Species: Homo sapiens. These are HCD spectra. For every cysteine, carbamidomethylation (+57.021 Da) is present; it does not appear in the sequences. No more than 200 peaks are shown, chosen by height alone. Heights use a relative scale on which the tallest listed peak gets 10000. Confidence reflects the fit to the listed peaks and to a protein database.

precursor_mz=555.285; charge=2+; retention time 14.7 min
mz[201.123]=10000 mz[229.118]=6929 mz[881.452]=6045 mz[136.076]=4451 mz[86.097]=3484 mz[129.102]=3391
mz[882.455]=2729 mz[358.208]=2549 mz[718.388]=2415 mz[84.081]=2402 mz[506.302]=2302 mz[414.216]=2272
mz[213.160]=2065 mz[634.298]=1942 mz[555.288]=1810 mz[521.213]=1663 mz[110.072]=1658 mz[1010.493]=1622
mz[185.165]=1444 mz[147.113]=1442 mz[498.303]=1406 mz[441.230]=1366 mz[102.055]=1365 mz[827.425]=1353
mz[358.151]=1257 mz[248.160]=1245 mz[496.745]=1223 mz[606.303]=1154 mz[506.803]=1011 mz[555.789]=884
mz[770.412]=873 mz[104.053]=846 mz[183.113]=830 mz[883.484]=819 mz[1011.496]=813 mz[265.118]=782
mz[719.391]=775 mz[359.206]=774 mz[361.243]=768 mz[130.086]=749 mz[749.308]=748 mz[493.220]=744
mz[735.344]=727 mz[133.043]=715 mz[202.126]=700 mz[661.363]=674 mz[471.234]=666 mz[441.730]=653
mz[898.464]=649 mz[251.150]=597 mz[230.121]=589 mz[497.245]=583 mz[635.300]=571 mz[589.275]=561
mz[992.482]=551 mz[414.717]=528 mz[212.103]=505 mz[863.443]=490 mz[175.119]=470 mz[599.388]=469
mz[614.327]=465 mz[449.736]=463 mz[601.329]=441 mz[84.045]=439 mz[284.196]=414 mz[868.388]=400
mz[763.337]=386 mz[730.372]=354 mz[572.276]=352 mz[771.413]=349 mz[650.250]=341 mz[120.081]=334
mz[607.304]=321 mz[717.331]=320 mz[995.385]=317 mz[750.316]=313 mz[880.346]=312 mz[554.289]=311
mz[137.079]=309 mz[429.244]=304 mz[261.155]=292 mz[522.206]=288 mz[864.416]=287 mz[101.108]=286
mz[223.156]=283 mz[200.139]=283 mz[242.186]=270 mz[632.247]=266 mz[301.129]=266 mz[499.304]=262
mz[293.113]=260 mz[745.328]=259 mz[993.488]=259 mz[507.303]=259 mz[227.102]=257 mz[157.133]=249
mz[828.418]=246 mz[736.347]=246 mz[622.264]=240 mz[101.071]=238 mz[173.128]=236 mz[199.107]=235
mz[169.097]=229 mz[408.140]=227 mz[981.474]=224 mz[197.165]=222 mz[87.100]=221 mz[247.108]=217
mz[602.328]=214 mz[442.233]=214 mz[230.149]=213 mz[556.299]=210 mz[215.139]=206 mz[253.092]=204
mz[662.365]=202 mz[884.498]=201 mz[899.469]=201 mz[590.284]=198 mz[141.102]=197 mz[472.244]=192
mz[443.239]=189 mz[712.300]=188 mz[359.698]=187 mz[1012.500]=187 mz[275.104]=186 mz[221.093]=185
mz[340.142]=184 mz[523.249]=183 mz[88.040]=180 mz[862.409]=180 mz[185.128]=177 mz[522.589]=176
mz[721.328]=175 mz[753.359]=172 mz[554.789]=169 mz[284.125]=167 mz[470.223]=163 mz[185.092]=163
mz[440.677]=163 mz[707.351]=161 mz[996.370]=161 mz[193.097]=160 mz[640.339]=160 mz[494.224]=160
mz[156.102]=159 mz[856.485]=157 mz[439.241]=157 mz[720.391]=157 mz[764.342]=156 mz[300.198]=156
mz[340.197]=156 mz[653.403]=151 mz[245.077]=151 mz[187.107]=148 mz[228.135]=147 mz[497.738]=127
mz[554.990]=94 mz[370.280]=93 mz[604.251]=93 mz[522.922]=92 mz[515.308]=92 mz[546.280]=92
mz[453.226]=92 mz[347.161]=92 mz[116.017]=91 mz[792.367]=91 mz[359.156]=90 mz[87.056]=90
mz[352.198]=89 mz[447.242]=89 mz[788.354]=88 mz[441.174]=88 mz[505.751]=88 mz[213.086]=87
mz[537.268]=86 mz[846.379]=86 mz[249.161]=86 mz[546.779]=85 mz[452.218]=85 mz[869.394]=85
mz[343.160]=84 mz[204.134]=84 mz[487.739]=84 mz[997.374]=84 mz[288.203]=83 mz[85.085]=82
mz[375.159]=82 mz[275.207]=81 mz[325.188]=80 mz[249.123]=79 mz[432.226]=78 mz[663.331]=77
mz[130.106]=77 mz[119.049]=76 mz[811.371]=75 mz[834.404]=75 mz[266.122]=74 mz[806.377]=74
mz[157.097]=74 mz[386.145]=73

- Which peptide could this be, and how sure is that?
  VEYGYHITK (prob. 0.99)

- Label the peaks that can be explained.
  147.113,y1
248.160,y2
361.243,y3
498.303,y4
661.363,y5
718.388,y6
359.698,y6^2
881.452,y7
441.230,y7^2
1010.493,y8
505.751,y8^2
229.118,b2
862.409,b7
129.102,y1-18
130.086,y1-17
230.149,y2-18
863.443,y7-18
432.226,y7-18^2
992.482,y8-18
496.745,y8-18^2
201.123,a2
546.280,precursor-18^2
555.288,precursor^2
193.097,internal YG-28
215.139,internal IT
221.093,internal YG
223.156,internal HI-28
251.150,internal HI
265.118,internal EY-28
275.104,internal EY-18
293.113,internal EY
301.129,internal YH
352.198,internal HIT
358.151,internal GYH
414.216,internal YHI
471.234,internal GYHI
521.213,internal YGYH
84.045,immonium E-18
84.081,immonium K-17
86.097,immonium L/I
101.108,immonium K
102.055,immonium E
110.072,immonium H
136.076,immonium Y
85.085,immonium K-17+i
87.100,immonium L/I+i
130.106,y1-18+i
137.079,immonium Y+i
202.126,a2+i
230.121,b2+i
249.161,y2+i
266.122,internal EY-28+i
359.156,internal GYH+i
441.730,y7^2+i
442.233,y7^2+2i
497.245,y8-18^2+i
499.304,y4+i
546.779,precursor-18^2+i
555.789,precursor^2+i
662.365,y5+i
719.391,y6+i
720.391,y6+2i
882.455,y7+i
993.488,y8-18+i
1011.496,y8+i
1012.500,y8+2i

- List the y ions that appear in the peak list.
  y1, y2, y3, y4, y5, y6, y7 and y8.

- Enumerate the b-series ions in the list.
  b2 and b7.

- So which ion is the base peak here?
  m/z 201.123 is a2: the first 2 residues (VE), charge 1+, minus CO.